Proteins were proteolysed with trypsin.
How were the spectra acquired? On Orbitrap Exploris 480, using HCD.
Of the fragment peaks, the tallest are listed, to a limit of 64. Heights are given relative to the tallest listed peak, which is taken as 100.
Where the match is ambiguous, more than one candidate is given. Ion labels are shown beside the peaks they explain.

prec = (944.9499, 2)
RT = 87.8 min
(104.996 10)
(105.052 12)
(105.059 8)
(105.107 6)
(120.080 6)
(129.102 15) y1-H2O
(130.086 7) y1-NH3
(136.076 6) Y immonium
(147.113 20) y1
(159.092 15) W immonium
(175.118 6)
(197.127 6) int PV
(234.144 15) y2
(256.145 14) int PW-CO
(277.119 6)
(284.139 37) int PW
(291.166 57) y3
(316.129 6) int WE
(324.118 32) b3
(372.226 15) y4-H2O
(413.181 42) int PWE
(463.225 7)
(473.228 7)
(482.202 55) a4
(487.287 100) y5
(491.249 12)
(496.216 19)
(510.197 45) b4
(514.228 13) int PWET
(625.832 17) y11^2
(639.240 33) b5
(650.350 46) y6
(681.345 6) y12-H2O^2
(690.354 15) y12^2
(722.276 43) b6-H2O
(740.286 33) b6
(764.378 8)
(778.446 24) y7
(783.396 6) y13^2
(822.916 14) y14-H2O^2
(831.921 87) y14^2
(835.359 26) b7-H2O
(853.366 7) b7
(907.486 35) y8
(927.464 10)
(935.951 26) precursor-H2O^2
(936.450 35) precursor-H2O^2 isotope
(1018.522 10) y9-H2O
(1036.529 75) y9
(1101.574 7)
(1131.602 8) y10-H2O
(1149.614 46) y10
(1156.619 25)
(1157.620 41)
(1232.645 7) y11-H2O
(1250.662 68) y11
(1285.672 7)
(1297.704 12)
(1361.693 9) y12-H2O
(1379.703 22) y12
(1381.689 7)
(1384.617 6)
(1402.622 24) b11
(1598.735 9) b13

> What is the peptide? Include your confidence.
[Gln->pyro-Glu]-QDPWETIEEKYPVGSK, very strong

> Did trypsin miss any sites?
Missed cleavage count: 1; located after K10.